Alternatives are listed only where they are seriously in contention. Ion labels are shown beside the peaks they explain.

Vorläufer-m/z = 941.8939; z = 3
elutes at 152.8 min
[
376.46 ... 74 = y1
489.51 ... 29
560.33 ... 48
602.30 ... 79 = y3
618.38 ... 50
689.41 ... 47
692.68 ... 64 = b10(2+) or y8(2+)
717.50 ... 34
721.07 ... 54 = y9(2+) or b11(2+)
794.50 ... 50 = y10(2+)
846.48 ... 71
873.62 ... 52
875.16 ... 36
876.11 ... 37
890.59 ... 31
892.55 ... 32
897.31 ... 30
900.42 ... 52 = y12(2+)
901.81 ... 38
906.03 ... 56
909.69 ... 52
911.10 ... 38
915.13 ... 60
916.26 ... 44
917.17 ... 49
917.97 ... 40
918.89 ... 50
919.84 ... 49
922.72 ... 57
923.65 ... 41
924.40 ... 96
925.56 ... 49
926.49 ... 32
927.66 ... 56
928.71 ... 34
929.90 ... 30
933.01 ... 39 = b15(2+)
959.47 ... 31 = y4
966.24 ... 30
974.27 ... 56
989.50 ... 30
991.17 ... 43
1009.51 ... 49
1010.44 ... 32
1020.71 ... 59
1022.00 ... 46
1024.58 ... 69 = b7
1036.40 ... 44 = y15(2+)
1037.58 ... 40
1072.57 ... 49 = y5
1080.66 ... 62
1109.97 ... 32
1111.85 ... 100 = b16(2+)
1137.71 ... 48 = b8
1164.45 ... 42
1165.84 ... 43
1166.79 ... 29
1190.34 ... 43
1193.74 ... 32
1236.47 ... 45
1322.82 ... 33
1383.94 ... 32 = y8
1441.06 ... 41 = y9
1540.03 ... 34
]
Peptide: [+229.1629]-MTYQSIAIVFGPTLLK[+229.1629]PEK[+229.1629], confident
Calculated monoisotopic mass: 2822.6588 Da
Precursor error: +0.4 ppm
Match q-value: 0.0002
From protein: Rho GTPase-activating protein 12 (ARHGAP12, Q8IWW6)
Species: Homo sapiens
Observed mass: 2822.660 Da

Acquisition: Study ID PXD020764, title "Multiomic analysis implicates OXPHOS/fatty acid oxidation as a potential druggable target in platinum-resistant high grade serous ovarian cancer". The sample under study is from Homo sapiens. Cell lysates digested, acetyl-lysine peptides enriched with an antibody, TMT-10plex labelled with a pooled bridge channel, analysed by LC-MS/MS on an Orbitrap Fusion. Proteins were proteolysed with trypsin. How were the spectra acquired? On Orbitrap Fusion, using CID. Fragment tolerance: 0.5 m/z.